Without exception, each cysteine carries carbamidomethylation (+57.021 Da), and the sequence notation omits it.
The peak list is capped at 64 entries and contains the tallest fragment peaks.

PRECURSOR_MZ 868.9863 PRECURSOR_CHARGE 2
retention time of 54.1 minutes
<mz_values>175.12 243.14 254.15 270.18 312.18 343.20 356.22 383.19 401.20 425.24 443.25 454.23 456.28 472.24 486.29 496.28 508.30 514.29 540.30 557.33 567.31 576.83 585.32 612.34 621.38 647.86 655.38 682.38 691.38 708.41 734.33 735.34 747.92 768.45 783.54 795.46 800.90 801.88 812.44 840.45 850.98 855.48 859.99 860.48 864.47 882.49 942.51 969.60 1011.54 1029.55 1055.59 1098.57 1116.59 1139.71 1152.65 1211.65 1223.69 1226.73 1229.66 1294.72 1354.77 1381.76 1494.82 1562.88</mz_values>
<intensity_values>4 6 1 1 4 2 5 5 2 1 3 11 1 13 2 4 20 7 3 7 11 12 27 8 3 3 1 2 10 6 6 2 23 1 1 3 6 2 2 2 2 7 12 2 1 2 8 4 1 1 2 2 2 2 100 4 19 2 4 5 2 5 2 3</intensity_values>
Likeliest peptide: LELSAAPLSFSLPVHR
Match confidence: firm, 99%
Calculated monoisotopic mass: 1735.9621 Da
Matched intensity: 83%
Backbone bonds with an ion: 14 of 15
Observed mass: 1735.958 Da
Assignments: y1 = 175.12 | y2 = 312.18 | y4 = 508.30 | y5 = 621.38 | y6 = 708.41 | y7 = 855.48 | y8 = 942.51 | y9 = 1055.59 | y10 = 1152.65 | y10++ = 576.83 | y11 = 1223.69 | y11++ = 612.34 | y12 = 1294.72 | y12++ = 647.86 | y13 = 1381.76 | y13++ = 691.38 | y14 = 1494.82 | y14++ = 747.92 | y15++ = 812.44 | b2 = 243.14 | b3 = 356.22 | b4 = 443.25 | b5 = 514.29 | b6 = 585.32 | b7 = 682.38 | b8 = 795.46 | b9 = 882.49 | b10 = 1029.55 | b11 = 1116.59 | b12 = 1229.66 | b4-H2O = 425.24 | b5-H2O = 496.28 | b6-H2O = 567.31 | b9-H2O = 864.47 | b10-H2O = 1011.54 | b11-H2O = 1098.57 | b12-H2O = 1211.65 | a5 = 486.29 | a6 = 557.33 | parent-H2O++ = 859.99 | parent-NH3++ = 860.48 | int LSAA = 343.20 | int ELSA = 401.20

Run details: The sample: run type: standard. Fragmentation method: HCD. These are synthetic peptides, not a digest.